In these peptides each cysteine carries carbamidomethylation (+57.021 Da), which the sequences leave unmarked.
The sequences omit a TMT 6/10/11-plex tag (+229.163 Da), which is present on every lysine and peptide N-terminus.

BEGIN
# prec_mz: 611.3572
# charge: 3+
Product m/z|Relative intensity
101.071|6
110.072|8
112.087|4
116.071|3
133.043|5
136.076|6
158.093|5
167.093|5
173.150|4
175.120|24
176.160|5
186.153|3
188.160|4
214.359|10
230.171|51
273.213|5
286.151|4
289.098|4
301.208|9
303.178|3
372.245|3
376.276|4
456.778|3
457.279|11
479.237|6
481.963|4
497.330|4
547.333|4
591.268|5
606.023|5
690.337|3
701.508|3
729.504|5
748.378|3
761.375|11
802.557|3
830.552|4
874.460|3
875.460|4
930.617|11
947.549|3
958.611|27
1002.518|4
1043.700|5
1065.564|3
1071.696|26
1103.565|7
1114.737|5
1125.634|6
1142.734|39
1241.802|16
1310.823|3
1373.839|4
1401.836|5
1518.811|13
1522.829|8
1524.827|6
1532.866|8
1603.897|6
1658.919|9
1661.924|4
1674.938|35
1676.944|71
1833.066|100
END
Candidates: {"AAKTQLAVCQQR": "firm"}
PTMs: only the fixed ones | Precursor mass error: -0.3 ppm | Backbone bonds with an ion: 11 of 11
Ions assigned:
101.071  Imm-Q
112.087  Imm-R-NH3
133.043  Imm-C(cam)
158.093  y1-NH3
175.120  y1
230.171  whole tag
273.213  a1
286.151  y2-NH3
301.208  b1
303.178  y2
372.245  b2
591.268  y4
690.337  y5
701.508  a3
729.504  b3
761.375  y6
802.557  a4
830.552  b4
874.460  y7
930.617  a5
958.611  b5
1002.518  y8
1043.700  a6
1071.696  b6
1103.565  y9
1114.737  a7
1142.734  b7
1241.802  b8
1373.839  a9
1401.836  b9

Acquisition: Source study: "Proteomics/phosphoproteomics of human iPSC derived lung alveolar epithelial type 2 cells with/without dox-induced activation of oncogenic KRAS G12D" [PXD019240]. Sample origin: Homo sapiens. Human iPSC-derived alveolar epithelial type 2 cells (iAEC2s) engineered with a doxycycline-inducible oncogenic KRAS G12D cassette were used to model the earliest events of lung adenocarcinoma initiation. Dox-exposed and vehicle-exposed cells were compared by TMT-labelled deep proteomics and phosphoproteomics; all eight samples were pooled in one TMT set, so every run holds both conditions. Experimental condition: strain: iPSC line with NKX2-1 GFP and SFTPC tdTomato reporters; material: iPSC-derived alveolar epithelial type 2 cells; genotype: doxycycline-inducible KRAS G12D in AAVS1; extract: whole proteome; tmt mix: doxycycline vs vehicle. Protease: trypsin. The instrument was Q Exactive HF-X. Peaks come from MaxQuant's processed lists, in which most multiply charged fragments are given as 1+.